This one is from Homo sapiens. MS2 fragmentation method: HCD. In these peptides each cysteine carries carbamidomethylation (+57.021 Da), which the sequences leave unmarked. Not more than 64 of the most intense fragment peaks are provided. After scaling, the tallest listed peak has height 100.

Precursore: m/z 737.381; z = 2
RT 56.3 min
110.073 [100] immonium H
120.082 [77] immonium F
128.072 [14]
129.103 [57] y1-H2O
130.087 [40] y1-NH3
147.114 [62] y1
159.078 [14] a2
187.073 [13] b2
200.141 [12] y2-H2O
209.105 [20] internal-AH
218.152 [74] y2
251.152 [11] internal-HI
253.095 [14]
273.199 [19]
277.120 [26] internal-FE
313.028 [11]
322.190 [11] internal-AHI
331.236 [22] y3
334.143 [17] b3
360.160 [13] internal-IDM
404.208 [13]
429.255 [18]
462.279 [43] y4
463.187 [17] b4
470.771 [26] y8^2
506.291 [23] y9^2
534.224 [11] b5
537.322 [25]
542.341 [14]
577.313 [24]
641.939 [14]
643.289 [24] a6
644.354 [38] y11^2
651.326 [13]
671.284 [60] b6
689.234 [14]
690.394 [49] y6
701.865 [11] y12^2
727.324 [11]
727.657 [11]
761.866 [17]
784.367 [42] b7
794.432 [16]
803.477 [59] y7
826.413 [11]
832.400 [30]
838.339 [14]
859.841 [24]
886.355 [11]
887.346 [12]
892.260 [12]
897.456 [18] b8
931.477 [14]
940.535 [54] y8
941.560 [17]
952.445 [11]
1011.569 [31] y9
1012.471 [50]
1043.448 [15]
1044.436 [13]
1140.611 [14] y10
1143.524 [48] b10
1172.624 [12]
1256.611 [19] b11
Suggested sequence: ADFEAHIIDMLAK, probability 99%
Molecular formula: C66H104N16O20S | Intensity explained: 70% | Cleavages seen: 12 of 12 | Protein: CMP-N-acetylneuraminate-beta-galactosamide-alpha-2,3-sialyltransferase 2 (ST3GAL2, Q16842) | Residues: 328-340 | Protein's organism: Homo sapiens | Order not fixed by the main ion series: none